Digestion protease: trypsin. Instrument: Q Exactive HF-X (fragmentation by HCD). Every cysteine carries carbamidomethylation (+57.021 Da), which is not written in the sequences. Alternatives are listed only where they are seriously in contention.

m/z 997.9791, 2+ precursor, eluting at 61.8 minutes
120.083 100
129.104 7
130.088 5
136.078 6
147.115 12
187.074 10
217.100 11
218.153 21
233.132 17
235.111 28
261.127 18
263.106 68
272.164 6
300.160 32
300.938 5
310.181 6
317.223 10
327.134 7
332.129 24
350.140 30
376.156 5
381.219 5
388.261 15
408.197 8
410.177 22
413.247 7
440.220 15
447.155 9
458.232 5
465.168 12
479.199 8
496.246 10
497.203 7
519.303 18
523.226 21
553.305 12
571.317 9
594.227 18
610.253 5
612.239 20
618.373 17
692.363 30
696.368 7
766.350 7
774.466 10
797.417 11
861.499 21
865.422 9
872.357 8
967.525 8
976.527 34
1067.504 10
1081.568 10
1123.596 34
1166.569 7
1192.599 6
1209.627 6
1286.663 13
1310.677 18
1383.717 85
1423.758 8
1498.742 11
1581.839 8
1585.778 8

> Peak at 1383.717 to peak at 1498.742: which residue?
The gap equals 115.025 and corresponds to aspartate (D), which has a residue mass of 115.027.

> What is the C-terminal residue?
The residue is lysine (K).

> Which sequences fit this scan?
FDFSDPYFDSGVVMAVAK (secure)

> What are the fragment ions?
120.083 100 F immonium
129.104 7 y1-H2O
130.088 5 y1-NH3
136.078 6 Y immonium
147.115 12 y1
187.074 10 ?
217.100 11 ?
218.153 21 y2
233.132 17 internal PY-CO
235.111 28 a2
261.127 18 internal PY
263.106 68 b2
272.164 6 ?
300.160 32 ?
300.938 5 ?
310.181 6 ?
317.223 10 y3
327.134 7 ?
332.129 24 internal DFS-H2O
350.140 30 internal DFS
376.156 5 internal DPY
381.219 5 ?
388.261 15 y4
408.197 8 internal PYF
410.177 22 b3
413.247 7 ?
440.220 15 ?
447.155 9 ?
458.232 5 ?
465.168 12 internal DFSD
479.199 8 b4-H2O
496.246 10 ?
497.203 7 ?
519.303 18 y5
523.226 21 internal DPYF
553.305 12 ?
571.317 9 ?
594.227 18 b5-H2O
610.253 5 ?
612.239 20 b5
618.373 17 y6
692.363 30 y13^2+
696.368 7 ?
766.350 7 ?
774.466 10 y8
797.417 11 ?
861.499 21 y9
865.422 9 ?
872.357 8 b7
967.525 8 ?
976.527 34 y10
1067.504 10 ?
1081.568 10 ?
1123.596 34 y11
1166.569 7 ?
1192.599 6 ?
1209.627 6 ?
1286.663 13 y12
1310.677 18 ?
1383.717 85 y13
1423.758 8 ?
1498.742 11 y14
1581.839 8 ?
1585.778 8 y15

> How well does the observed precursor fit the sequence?
Calc. m/z 997.9639, error +15.3 ppm.